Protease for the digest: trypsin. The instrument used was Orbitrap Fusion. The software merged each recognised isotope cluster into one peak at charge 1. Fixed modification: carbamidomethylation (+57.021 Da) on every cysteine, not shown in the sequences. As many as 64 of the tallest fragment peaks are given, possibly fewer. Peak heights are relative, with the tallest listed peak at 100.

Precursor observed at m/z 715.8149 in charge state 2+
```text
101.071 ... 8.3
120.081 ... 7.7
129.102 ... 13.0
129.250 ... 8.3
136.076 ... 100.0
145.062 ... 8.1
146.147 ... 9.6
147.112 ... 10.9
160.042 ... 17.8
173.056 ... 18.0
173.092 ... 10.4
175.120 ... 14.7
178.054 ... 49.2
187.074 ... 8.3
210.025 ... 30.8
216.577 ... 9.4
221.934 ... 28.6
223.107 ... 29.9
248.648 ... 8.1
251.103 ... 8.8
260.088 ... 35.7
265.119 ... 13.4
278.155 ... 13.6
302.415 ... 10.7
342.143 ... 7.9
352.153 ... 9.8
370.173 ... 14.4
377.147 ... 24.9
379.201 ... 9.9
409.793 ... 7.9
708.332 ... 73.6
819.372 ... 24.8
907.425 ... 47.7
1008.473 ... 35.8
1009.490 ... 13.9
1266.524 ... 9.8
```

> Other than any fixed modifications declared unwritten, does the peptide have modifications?
No.

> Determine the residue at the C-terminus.
Lysine (K)

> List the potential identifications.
{"GDSYTAQGGTNTMK": "secure"}

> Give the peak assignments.
immonium Q (101.071), y1-H2O+ (129.102), immonium Y (136.076), a2+ (145.062), y1+ (147.112), b2+ (173.056), int(TA) (173.092), int(SY-CO) (223.107), int(SY) (251.103), b3+ (260.088), int(YT) (265.119), y2+ (278.155), y3+ (379.201), y7+ (708.332), y8-NH3+ (819.372), y9+ (907.425), y10+ (1008.473), b13-H2O+ (1266.524)

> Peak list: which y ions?
y1, y2, y3, y7, y9 and y10.